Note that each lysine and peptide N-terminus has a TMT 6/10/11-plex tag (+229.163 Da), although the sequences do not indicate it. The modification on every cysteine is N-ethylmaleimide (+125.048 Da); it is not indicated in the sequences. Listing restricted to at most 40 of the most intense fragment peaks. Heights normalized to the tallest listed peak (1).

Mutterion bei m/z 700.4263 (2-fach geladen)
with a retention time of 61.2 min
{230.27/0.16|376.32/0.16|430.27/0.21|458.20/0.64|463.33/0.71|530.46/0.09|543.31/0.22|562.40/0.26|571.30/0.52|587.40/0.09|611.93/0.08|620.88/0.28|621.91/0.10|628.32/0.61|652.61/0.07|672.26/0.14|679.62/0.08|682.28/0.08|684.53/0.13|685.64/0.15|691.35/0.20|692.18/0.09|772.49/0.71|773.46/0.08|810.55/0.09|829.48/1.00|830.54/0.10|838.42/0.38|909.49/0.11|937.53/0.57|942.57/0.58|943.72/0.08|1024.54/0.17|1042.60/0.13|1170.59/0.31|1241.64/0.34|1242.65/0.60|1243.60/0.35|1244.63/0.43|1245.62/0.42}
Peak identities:
mz,ion
376.32,y1
430.27,a1
458.20,b1
463.33,y2
543.31,a2
562.40,y3
571.30,b2
628.32,b3
691.35,p-H2O 2+
772.49,y5
773.46,y5 isotope
829.48,y6
830.54,y6 isotope
838.42,b5
909.49,a6
937.53,b6
942.57,y7
943.72,y7 isotope
1024.54,b7
Putative peptide: CLGPLVSK
How sure: 99%
Close rivals: none in contention
Chemical formula: C58[13C]8H112N12[15N]2O16S | Theoretical neutral mass: 1398.8311 Da | Explained intensity: 64% | Backbone bonds with an ion: 6 of 7 | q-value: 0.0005 | From protein: Cullin-associated NEDD8-dissociated protein 1 (Cand1, Q6ZQ38) | Protein positions: 71-78 | Precursor neutral mass: 1398.838 Da | Residues the ladder does not order: P4-L5

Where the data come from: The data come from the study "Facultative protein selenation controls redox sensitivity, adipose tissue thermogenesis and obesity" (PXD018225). Species of origin: Mus musculus. The proteins were cleaved with trypsin. Spectra were acquired by CID fragmentation; the instrument was LTQ Orbitrap Velos. Fragment masses are of low resolution, good to about 0.5 m/z.